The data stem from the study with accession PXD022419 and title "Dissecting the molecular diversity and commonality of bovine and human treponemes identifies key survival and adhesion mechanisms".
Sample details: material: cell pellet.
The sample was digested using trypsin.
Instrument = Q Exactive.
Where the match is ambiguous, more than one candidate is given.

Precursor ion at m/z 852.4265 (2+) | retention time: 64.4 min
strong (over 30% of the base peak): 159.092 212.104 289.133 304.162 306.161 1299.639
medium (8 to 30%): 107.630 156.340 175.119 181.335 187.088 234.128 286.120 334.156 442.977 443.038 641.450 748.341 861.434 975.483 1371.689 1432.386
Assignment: WFAPNLNLTEVDER (prob. 99%)
PTMs: none; Monoisotopic mass: 1702.8315 Da; Intensity explained: 57%; Cleavages seen: 6 of 13; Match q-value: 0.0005; Protein match: Ketosynthase family 3 (KS3) domain-containing protein (HMPREF9195_00727, A0AA87NND1); Location: 355-368; Order taken from the database: W1-F2, A3-L6, T9-D12
Peak assignments:
mz,ion
159.092,imm W
175.119,y1
212.104,PN internal
304.162,y2
306.161,a2
334.156,b2
748.341,y6
861.434,y7
975.483,y8